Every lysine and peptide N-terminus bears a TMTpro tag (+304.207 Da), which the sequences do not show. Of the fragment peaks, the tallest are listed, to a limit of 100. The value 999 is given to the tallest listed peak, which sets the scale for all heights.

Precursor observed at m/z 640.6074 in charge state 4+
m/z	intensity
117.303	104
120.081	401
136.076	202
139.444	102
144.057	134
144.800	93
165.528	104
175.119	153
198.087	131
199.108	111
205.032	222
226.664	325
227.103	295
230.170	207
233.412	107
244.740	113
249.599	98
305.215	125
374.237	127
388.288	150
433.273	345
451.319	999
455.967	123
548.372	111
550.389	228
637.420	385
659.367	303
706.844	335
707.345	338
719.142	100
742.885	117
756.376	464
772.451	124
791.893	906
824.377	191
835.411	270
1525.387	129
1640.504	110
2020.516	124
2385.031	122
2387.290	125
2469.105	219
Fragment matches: 120.081 is imm F | 305.215 is whole tag | 374.237 is y4-H2O(2+) | 451.319 is y1 | 550.389 is y2 | 637.420 is y3 | 706.844 is b10(2+) | 707.345 is b10(2+) M+1 | 756.376 is b11(2+) | 791.893 is b12(2+) | 824.377 is b5
Sequences that fit: {"EMSGDVRDAFVAIVQSVK": "highly likely"}
Molecular formula: C100[13C]14H189N25[15N]4O34S
Monoisotopic mass: 2558.4024 Da
Error: -0.7 ppm
Cleavages seen: 7 of 17
Source protein: Annexin A6 (ANXA6, P08133)
Neutral mass: 2558.400 Da
Order taken from the database: E1-D5, V6-F10, I13-Q15

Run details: Organism of origin: Homo sapiens. Experimental condition: strain: LNCaP; material: nuclear lysate. The peptides come from proteins digested with trypsin. Note that the data were acquired on Orbitrap Exploris 480 with HCD fragmentation.